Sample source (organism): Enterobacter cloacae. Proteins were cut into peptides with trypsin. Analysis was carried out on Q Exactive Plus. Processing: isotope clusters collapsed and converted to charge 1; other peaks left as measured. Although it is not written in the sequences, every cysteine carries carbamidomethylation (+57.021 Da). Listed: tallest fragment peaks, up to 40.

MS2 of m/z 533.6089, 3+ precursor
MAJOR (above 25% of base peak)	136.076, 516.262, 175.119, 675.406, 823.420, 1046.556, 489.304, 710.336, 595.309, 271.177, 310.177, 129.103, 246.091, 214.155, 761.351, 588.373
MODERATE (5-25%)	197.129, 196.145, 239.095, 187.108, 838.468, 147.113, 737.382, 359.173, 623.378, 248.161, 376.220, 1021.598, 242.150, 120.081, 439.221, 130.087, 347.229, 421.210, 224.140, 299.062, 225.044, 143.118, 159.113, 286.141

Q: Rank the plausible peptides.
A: MKGDLSEYSVIQTK
Reliability: almost certain, 99%
Alternative assignments: none

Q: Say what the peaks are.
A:
ion	m/z
Y immonium	136.08
y6+	675.41
y4+	489.30
y1-H2O+	129.10
b7+	761.35
y5+	588.37
y7+	838.47
y1+	147.11
y2+	248.16
y3+	376.22
y1-NH3+	130.09
internal GDL	286.14

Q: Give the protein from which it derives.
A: UTP--glucose-1-phosphate uridylyltransferase (galF, A0A6B9XTA3), residues 167 to 180; the same sequence is also encoded elsewhere (other genes: 2).

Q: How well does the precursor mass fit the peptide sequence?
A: We calculate m/z 533.6080, so the error is +1.7 ppm.

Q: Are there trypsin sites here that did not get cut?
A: 1, on the C-terminal side of K2.